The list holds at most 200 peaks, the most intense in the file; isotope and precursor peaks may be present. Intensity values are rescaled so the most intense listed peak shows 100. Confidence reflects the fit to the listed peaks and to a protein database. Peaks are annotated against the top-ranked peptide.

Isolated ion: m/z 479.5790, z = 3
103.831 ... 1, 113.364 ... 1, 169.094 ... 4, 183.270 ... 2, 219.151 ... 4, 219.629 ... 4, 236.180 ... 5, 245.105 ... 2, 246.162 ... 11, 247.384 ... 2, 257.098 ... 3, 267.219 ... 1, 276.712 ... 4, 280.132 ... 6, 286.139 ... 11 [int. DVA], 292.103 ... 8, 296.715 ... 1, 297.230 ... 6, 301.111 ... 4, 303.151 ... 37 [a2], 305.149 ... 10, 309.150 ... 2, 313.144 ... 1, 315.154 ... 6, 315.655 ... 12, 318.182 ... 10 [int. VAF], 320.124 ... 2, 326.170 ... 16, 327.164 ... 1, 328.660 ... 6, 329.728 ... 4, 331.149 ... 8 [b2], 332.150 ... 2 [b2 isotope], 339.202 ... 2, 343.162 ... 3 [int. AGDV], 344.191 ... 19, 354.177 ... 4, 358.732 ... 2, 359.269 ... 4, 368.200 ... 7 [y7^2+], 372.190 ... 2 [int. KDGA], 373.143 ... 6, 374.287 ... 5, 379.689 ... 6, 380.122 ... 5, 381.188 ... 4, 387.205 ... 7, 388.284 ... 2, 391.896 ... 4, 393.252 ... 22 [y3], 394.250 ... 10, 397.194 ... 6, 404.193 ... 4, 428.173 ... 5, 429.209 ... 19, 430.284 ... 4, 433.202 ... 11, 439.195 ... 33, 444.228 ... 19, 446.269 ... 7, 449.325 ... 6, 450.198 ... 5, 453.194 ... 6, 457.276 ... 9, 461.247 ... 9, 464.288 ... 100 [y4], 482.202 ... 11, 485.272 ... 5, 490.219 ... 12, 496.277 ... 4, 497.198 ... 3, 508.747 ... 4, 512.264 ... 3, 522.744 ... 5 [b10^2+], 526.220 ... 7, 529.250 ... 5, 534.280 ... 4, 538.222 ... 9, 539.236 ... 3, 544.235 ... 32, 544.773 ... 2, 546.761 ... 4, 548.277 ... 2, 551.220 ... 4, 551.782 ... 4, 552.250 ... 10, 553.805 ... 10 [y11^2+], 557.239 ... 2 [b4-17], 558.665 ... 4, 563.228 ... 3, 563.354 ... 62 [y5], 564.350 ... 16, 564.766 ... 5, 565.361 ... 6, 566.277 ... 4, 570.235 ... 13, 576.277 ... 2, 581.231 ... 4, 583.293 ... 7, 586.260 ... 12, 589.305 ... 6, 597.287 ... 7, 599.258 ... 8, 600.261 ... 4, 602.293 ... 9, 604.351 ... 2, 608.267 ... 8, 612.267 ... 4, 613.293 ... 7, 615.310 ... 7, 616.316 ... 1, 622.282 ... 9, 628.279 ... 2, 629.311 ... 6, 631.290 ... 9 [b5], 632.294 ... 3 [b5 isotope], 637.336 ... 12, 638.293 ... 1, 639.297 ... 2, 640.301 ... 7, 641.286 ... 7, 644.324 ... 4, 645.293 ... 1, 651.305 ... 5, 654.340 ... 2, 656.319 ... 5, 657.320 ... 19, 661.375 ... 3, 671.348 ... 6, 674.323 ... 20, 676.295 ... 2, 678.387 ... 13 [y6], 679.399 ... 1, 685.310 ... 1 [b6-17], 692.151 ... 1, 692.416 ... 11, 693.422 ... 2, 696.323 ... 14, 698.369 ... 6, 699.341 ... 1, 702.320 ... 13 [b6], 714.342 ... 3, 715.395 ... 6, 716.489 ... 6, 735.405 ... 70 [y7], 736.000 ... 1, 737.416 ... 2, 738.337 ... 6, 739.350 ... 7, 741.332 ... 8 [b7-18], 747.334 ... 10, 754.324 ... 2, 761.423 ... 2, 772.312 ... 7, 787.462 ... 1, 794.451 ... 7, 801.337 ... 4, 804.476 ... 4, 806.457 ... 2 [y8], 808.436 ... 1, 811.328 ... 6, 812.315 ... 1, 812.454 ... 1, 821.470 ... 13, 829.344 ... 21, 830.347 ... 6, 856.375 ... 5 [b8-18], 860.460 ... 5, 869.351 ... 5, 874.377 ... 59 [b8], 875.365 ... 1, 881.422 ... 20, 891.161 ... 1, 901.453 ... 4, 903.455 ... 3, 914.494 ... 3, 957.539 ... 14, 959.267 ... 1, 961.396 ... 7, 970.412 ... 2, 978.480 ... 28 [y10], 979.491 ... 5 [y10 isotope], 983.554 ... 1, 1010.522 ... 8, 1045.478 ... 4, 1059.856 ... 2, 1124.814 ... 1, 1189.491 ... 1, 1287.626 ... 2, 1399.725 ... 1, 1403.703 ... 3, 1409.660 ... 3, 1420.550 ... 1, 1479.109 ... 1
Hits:
- [Carbamidomethyl]-C[Carbamidomethyl]LKDGAGDVAFVK - tentative, 50%
- C[Carbamidomethyl]LK[Carbamidomethyl]DGAGDVAFVK - doubtful, 15%

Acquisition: The sample was obtained from Homo sapiens. The proteins were cleaved with trypsin. For these measurements the instrument was maXis.